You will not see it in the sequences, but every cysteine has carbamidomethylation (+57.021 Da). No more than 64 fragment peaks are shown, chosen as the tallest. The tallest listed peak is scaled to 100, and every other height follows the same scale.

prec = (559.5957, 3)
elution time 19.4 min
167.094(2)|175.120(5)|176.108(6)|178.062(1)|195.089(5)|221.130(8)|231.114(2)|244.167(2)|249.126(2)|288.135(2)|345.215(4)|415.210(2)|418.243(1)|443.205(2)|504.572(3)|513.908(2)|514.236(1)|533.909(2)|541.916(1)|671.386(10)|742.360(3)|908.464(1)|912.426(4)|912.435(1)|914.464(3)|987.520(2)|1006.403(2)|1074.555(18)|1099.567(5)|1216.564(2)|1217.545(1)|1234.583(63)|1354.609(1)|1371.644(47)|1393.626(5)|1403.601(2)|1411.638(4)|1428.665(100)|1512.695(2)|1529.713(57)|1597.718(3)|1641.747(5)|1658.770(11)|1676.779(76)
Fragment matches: [(175.120, "y1"), (418.243, "y4"), (671.386, "y7"), (987.520, "y9"), (1074.555, "y10"), (1234.583, "y11"), (1371.644, "y12"), (1428.665, "y13"), (1529.713, "y14"), (249.126, "b2"), (443.205, "b4"), (1006.403, "b8"), (1403.601, "b13"), (1216.564, "y11-H2O"), (1354.609, "y12-NH3"), (1411.638, "y13-NH3"), (1512.695, "y14-NH3"), (231.114, "b2-H2O"), (288.135, "b3-H2O"), (221.130, "a2"), (415.210, "a4"), (1676.779, "prec"), (167.094, "internal GH-CO"), (195.089, "internal GH")]
Top hit: FTGHCSCRPGVSGVR (secure)
Chemical formula: C68H109N25O21S2; Calculated monoisotopic mass: 1675.7671 Da; Matched intensity: 86%; Protein match: Laminin subunit beta-2 (LAMB2, P55268); Residues: 1158-1172

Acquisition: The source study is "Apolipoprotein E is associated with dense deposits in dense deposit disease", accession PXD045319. The specimen is from Homo sapiens. FFPE kidney sections; glomeruli laser-microdissected, heat-extracted in Tris/zwittergent, reduced (TCEP), alkylated, trypsin/LysC digested; nanoLC C18 80-min gradient, DDA on Orbitrap Exploris 480 or Q Exactive HF. Digestion: trypsin.